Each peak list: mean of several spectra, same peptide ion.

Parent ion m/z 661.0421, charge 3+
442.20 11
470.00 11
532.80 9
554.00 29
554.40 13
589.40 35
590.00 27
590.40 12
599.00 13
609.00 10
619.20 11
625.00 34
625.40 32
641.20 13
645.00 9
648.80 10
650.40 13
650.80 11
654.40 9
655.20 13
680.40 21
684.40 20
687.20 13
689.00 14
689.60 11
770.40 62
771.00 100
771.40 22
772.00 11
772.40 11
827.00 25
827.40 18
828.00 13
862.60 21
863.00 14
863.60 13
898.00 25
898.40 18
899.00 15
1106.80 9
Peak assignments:
- 470.00: y9^2
- 1106.80: y11
- 554.00: y11^2
- 589.40: y12^2
- 625.00: y13^2
- 689.00: y14^2
- 770.40: y15^2
- 827.00: y16^2
- 862.60: y17^2
- 898.00: y18^2
- 442.20: b5
- 655.20: parent-H2O^3
Shortlist:
1. VSAALYQAAPAPIPAKPTSK, 90%
Modified residues: none | Chemical formula: C91H149N23O26 | Calculated mass: 1980.1044 Da | Matched intensity: 37% | Bonds covered: 9 of 19 | Residues the ladder does not order: V1-S2, P10-A11, P12-K20

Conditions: organism=Danio rerio. The spectra were recorded with CID fragmentation. Fragment tolerance: 0.5 m/z.